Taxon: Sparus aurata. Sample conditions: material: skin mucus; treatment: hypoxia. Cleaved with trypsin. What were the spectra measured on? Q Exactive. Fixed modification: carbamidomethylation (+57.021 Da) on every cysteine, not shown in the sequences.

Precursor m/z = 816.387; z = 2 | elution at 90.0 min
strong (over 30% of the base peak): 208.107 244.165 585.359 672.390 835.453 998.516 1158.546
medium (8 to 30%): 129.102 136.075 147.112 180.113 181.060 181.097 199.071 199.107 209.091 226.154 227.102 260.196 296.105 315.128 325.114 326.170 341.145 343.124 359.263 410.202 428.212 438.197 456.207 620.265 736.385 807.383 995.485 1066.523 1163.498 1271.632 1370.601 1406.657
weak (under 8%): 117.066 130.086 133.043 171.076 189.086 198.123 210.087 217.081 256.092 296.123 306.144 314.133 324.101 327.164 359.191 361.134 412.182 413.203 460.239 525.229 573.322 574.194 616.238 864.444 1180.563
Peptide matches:
#1 ESGSLCYYSPEVLK - 0.99
Modifications: only the fixed ones | Matched intensity: 46% | Cleavages seen: 10 of 13 | Source protein: Mixed lineage kinase domain like pseudokinase (MLKL, A0A671U2W2) | Species: Sparus aurata | Measured neutral mass: 1630.759 Da
What each peak is: {"y1-H2O": 129.102, "y1-NH3": 130.086, "imm(C(cam))": 133.043, "imm(Y)": 136.075, "y1": 147.112, "a2": 189.086, "b2-H2O": 199.071, "b2": 217.081, "b3-H2O": 256.092, "y2": 260.196, "internal-SPE-H2O": 296.123, "internal-SPE": 314.133, "internal-PEV": 326.170, "b4-H2O": 343.124, "y3": 359.263, "b4": 361.134, "internal-SPEV": 413.203, "b5-H2O": 456.207, "internal-CYYS": 574.194, "y5": 585.359, "b6-H2O": 616.238, "y6": 672.390, "p-H2O²⁺": 807.383, "y7": 835.453, "y8": 998.516, "y9": 1158.546, "y10": 1271.632}